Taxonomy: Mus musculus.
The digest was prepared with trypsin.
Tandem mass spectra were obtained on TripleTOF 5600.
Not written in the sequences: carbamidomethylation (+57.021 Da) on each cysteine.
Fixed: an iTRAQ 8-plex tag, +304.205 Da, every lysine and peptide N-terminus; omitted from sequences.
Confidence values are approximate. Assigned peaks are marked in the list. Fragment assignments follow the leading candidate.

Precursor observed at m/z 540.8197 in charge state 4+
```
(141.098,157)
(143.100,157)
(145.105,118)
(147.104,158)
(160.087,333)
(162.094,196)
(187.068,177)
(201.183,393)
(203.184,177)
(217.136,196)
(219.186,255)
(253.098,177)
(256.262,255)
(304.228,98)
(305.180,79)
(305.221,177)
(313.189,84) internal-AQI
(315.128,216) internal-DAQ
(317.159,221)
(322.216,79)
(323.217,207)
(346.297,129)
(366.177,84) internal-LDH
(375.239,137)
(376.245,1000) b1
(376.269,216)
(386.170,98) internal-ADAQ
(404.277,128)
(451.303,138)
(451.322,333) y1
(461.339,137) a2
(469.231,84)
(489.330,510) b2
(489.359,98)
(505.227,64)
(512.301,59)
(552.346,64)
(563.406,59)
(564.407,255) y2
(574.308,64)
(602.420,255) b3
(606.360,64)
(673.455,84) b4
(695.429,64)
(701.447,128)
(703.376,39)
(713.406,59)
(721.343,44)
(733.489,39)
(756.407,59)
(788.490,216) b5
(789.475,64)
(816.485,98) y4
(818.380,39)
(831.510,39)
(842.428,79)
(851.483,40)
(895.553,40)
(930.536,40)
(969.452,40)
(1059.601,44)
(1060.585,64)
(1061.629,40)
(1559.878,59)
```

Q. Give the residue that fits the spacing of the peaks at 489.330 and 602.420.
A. The two peaks differ by 113.090; this matches leucine or isoleucine (L/I), residue mass 113.084.

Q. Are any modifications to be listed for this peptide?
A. No, nothing to report.

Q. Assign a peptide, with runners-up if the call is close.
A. {"ALLADAQIMLDHLK": 0.99}

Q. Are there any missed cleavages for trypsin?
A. No missed sites.